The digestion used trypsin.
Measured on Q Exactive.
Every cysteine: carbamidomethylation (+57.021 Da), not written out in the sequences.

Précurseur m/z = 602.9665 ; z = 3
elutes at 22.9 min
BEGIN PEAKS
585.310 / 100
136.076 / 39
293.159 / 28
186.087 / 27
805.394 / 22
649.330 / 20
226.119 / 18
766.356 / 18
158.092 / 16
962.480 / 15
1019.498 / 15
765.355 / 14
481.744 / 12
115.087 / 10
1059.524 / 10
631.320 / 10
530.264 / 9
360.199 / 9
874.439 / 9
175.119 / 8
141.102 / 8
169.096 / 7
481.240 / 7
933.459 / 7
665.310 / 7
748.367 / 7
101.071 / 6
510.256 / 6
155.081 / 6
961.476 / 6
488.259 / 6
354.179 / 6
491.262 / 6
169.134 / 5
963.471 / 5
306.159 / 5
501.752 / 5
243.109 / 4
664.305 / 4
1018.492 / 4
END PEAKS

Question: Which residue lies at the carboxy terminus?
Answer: Arginine, symbol R.

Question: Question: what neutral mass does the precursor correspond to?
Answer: Taking the proton mass 1.00728 off the m/z and then multiplying by 3 gives 1805.878 Da.

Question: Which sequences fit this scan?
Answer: APPPQGTPQQGYPQGGAR
Probability: 0.99
Not ruled out: none in contention

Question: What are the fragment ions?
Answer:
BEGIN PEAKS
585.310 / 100 y6
136.076 / 39 imm Y
293.159 / 28 y6++
186.087 / 27 internal QG
805.394 / 22 y8
649.330 / 20 b7
226.119 / 18 internal PQ
766.356 / 18 n/a
158.092 / 16 y1-NH3
962.480 / 15 n/a
1019.498 / 15 n/a
765.355 / 14 n/a
481.744 / 12 n/a
115.087 / 10 n/a
1059.524 / 10 b11
631.320 / 10 b7-H2O
530.264 / 9 n/a
360.199 / 9 y4
874.439 / 9 b9
175.119 / 8 y1
141.102 / 8 a2
169.096 / 7 b2
481.240 / 7 internal PPQGT
933.459 / 7 y9
665.310 / 7 n/a
748.367 / 7 y7
101.071 / 6 imm Q
510.256 / 6 n/a
155.081 / 6 n/a
961.476 / 6 n/a
488.259 / 6 y5
354.179 / 6 internal PQQ
491.262 / 6 b5
169.134 / 5 n/a
963.471 / 5 n/a
306.159 / 5 n/a
501.752 / 5 n/a
243.109 / 4 internal QGG
664.305 / 4 n/a
1018.492 / 4 n/a
END PEAKS

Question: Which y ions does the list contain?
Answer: y1, y4, y5, y6, y7, y8 and y9.

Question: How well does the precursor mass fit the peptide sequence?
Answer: The deviation from the calculated m/z of 602.9676 is -1.8 ppm.

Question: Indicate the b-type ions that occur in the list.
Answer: b2, b5, b7, b9 and b11.

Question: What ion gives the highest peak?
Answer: The peak at m/z 585.310 is assigned to y6, which represents the last 6 residues (PQGGAR), charge 1+.